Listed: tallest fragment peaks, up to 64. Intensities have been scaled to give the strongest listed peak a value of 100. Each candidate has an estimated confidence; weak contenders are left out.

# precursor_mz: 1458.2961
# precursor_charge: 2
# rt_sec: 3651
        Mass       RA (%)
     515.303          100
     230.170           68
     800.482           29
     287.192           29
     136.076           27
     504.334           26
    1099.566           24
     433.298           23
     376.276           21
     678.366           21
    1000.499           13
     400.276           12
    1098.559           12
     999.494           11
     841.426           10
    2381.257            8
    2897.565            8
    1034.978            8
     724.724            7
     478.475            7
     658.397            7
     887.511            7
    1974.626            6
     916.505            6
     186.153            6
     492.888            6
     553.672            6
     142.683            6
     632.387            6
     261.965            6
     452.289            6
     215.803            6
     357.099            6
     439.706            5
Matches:
  [TMT6plex]-GLDYYTGVIYEAVLLESPAQAGK[TMT6plex], probability 99%
Mods: a TMT 6/10/11-plex tag on the N-terminus and a TMT 6/10/11-plex tag on K23
Molecular formula: C129[13C]8H213N27[15N]2O40
Theoretical neutral mass: 2914.5734 Da
Mass error: +1.5 ppm
Bond coverage: 13 of 22
Protein: Histidine--tRNA ligase, mitochondrial (Hars2, Q99KK9)
Position in protein: 327-349
Measured neutral mass: 2914.578 Da
Residues whose order the peaks leave open: T6-G7, I9-E16, P18-A19
Interpreted peaks:
136.076 → Imm-Y
230.170 → cleaved tag
287.192 → b1
376.276 → y1
400.276 → b2
433.298 → y2
504.334 → y3
515.303 → b3
632.387 → y4
678.366 → b4
800.482 → y6
841.426 → b5
887.511 → y7
999.494 → b7
1000.499 → b7 isotope
1098.559 → b8

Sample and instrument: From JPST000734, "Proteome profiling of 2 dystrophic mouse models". Taxon: Mus musculus. Sample conditions: strain: C57BL/6 background; material: tibialis anterior muscle; health: mixed: healthy and Duchenne muscular dystrophy models; time: 80 weeks of age; multiplexed genotypes: wild type, mdx, mdx52 (3 mice each); fraction: IEF fraction 26. The protease used was trypsin. Note that the data were acquired on Q Exactive with HCD fragmentation.